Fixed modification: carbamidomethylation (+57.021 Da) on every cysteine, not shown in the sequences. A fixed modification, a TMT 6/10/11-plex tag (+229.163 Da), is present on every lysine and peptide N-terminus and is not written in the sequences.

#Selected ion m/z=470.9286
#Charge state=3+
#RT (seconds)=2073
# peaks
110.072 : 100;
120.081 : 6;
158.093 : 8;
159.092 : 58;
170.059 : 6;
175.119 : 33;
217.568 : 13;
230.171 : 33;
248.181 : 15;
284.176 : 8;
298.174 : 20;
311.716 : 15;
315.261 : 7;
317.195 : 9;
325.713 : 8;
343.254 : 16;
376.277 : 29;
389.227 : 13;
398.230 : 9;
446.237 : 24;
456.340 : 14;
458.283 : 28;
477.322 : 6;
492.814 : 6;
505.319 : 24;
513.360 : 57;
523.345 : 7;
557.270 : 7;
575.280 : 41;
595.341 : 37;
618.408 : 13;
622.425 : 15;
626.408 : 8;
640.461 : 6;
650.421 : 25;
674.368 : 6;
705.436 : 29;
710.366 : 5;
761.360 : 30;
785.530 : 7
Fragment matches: y1 +R = 175.119 | y3 +AA = 317.195 | y4 +E = 446.237 | y5 +E = 575.280 | y6 +W = 761.360 | b1 +L = 343.254 | b2 +L = 456.340 | b3 +G = 513.360 | b4 +H = 650.421 | b4 2+ = 325.713 | y1-NH3 = 158.093 | y5-H2O = 557.270 | a1 = 315.261 | a4 = 622.425 | imm(H) = 110.072 | imm(W) = 159.092 | whole tag = 230.171
Best hit: LLGHWEEAAR [99%]
Modifications: only the fixed ones; Elemental formula: C61[13C]4H100N17[15N]O17; Calculated mass: 1409.7618 Da; Matched intensity: 60%; Bonds covered: 8 of 9; Taxon: Rattus norvegicus; Neutral mass: 1409.764 Da; Order not shown by the fragments: none

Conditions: Sampled organism(s): Rattus norvegicus. Sample conditions: material: adenohypophysis; multiplexed conditions: negative control and GnRH (gonadorelin) treated. Digestion enzyme: trypsin. Spectra were acquired by HCD fragmentation; the instrument was Q Exactive HF.